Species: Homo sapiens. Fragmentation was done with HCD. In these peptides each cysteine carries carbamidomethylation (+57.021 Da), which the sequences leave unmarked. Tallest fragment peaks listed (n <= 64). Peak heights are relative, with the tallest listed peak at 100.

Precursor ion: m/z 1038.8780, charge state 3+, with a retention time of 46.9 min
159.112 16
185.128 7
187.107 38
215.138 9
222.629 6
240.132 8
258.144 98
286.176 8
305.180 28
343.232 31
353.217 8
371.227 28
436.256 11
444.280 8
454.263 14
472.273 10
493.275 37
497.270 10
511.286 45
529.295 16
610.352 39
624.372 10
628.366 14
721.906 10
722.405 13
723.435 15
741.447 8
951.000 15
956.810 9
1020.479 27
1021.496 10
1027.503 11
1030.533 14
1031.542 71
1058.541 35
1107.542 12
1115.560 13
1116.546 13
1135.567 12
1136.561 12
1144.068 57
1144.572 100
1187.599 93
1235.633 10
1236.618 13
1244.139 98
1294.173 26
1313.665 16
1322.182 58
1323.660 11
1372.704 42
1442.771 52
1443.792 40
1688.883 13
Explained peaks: y3 at 305.18, y10 at 1031.54, y14²⁺ at 721.91, y18²⁺ at 951.00, y21²⁺ at 1058.54, y22²⁺ at 1115.56, y23²⁺ at 1144.07, y24²⁺ at 1187.60, y25²⁺ at 1244.14, y27²⁺ at 1322.18, y28²⁺ at 1372.70, b2 at 187.11, b3 at 258.14, b4 at 371.23, b5 at 472.27, b6 at 529.30, b7 at 628.37, b8 at 741.45, b27²⁺ at 1313.67, y23-NH3²⁺ at 1135.57, y25-NH3²⁺ at 1235.63, b3-H2O at 240.13, b4-H2O at 353.22, b5-H2O at 454.26, b6-H2O at 511.29, b7-H2O at 610.35, b8-H2O at 723.44, a2 at 159.11, a4 at 343.23, a5 at 444.28, internal-AL at 185.13, internal-LT at 215.14, internal-ALT at 286.18, y14²⁺ 13C at 722.41, y23²⁺ 13C at 1144.57
Candidate: SVALTGVLSGNGGTNVNMPVSKPTSWAAIASK
Probability: 90%
Calculated monoisotopic mass: 3113.6179 Da | Precursor mass error: -1.8 ppm | Explained intensity: 76% | Backbone bonds with an ion: 15 of 31 | Measured neutral mass: 3113.612 Da | Order not fixed by the main ion series: S1-V2, G12-T14, N15-M18, P19-K22, P23-A27, A28-I29, A30-K32